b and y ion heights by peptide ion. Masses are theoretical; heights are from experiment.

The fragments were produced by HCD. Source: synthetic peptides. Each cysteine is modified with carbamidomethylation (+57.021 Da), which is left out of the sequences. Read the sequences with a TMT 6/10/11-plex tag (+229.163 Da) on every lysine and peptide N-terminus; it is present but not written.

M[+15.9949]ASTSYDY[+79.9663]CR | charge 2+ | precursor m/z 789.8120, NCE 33
175.119	480	y1
335.150	70	y2
377.206	250	b1
448.243	150	b2
535.275	80	b3
578.179	999	y3
636.322	90	b4
693.206	110	y4
723.354	80	b5
856.270	130	y5
886.418	60	b6
943.302	240	y6
1001.445	330	b7
1044.349	150	y7
1131.381	270	y8
1202.418	340	y9
1244.474	70	b8

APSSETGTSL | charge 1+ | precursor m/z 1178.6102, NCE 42
132.102	10	y1
219.134	60	y2
301.207	999	b1
398.260	90	b2
485.292	140	b3
572.324	130	b4
701.367	130	b5
802.414	30	b6
859.436	30	b7

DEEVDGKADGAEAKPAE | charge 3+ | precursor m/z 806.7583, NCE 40
148.060	30	y1
219.098	90	y2
316.150	300	y3
345.197	599	b1
474.240	360	b2
603.282	699	b3
616.332	160	b7++
651.851	70	b8++
673.408	240	y4
702.351	340	b4
709.364	659	b9++
737.875	60	b10++
744.445	150	y5
801.449	470	y12++
817.378	999	b5
837.915	190	b12++
858.962	60	y13++
873.433	140	b13++
908.496	40	y14++
973.018	70	y15++
1001.547	250	y8
1037.539	30	y16++
1116.573	80	y9
1187.611	30	y10

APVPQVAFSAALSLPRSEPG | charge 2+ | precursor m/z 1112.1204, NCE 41
173.092	80	y2
301.207	999	b1
398.260	549	b2
497.328	440	b3
642.321	240	y6
722.440	120	b5
755.405	100	y7
821.508	70	b6
842.437	100	y8
955.521	40	y9
1026.558	110	y10
1097.595	80	y11
1184.627	150	y12
1331.695	120	y13
1402.733	150	y14
1501.801	60	y15
1629.859	40	y16
1726.912	160	y17
1923.033	50	y19

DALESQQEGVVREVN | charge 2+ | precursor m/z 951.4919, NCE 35
133.061	60	y1
232.129	20	y2
345.197	999	b1
416.234	679	b2
517.273	70	y4
529.318	500	b3
616.341	60	y5
658.361	619	b4
715.410	20	y6
745.393	190	b5
771.410	180	b12++
772.431	240	y7
835.931	280	b13++
873.452	220	b6
885.465	200	b14++
901.474	50	y8
1001.510	130	b7
1029.532	40	y9
1130.553	150	b8
1157.591	40	y10
1187.574	120	b9
1244.623	130	y11
1286.643	70	b10
1373.666	70	y12
1385.711	30	b11
1486.750	50	y13
1557.787	110	y14

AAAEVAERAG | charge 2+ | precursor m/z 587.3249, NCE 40
147.076	130	y2
301.207	480	b1
303.178	539	y3
372.244	300	b2
432.220	50	y4
443.282	280	b3
503.257	100	y5
514.290	340	b8++
549.809	20	b9++
572.324	999	b4
602.326	290	y6
671.393	500	b5
731.368	70	y7
742.430	290	b6
802.405	120	y8
871.472	140	b7
873.442	210	y9

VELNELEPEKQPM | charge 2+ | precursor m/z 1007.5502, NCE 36
150.058	70	y1
247.111	130	y2
329.239	579	b1
458.281	999	b2
571.365	430	b3
685.408	430	b4
732.428	300	y4
814.451	809	b5
820.469	719	b10++
861.470	50	y5
884.498	719	b11++
927.535	420	b6
958.523	869	y6
1056.578	729	b7
1087.566	140	y7
1200.650	80	y8
1282.673	120	b9
1329.692	40	y9

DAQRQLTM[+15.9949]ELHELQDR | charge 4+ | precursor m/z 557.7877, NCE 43
175.119	999	y1
290.146	80	y2
345.197	270	b1
350.701	200	b4++
399.199	160	y6++
414.730	190	b5++
416.234	120	b2
418.204	120	y3
471.272	110	b6++
521.796	220	b7++
531.289	440	y4
544.293	110	b3
595.313	70	b8++
659.835	100	b9++
660.331	609	y5
700.394	60	b4
716.377	50	b10++
797.390	220	y6
910.474	80	y7
941.537	20	b6
1039.517	20	y8
1042.584	30	b7

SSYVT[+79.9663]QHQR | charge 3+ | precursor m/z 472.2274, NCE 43
175.119	709	y1
220.622	110	y3++
303.178	290	y2
317.202	240	b1
404.234	999	b2
440.236	380	y3
567.298	649	b3
568.295	230	y4
666.366	80	b4

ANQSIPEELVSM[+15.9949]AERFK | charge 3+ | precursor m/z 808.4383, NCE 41
301.207	340	b1
340.226	80	y3++
376.276	440	y1
404.748	30	y4++
415.250	300	b2
440.266	70	y5++
523.344	290	y2
543.309	500	b3
630.341	999	b4
679.445	80	y3
743.425	609	b5
808.488	110	y4
879.525	60	y5
969.520	80	b7
1098.563	110	b8
1113.592	20	y7
1211.647	40	b9
1212.661	30	y8

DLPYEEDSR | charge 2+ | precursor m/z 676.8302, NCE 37
175.119	130	y1
262.151	999	y2
345.197	300	b1
377.178	50	y3
458.281	240	b2
506.221	40	y4
555.334	20	b3
718.397	60	b4
847.440	60	b5
895.379	60	y7
1008.463	40	y8
1091.509	80	b7

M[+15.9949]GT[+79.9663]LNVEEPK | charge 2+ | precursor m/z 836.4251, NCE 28
376.276	80	y1
377.206	90	b1
434.227	40	b2
473.328	999	y2
602.371	240	y3
615.241	80	b3
731.414	230	y4
830.482	140	y5
842.368	50	b5
941.436	50	b6
944.525	180	y6
1057.609	440	y7
1070.479	80	b7
1199.522	170	b8

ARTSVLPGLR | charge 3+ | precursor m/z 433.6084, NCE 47
175.119	999	y1
221.642	70	y4++
229.158	130	b2++
279.682	50	b3++
288.203	60	y2
301.207	140	b1
323.198	230	b4++
345.224	210	y3
372.732	170	b5++
429.274	150	b6++
442.277	659	y4
457.308	20	b2
477.800	50	b7++
506.311	40	b8++
555.361	100	y5
645.388	50	b4
654.430	50	y6
741.462	50	y7
744.457	70	b5
842.509	50	y8
857.541	30	b6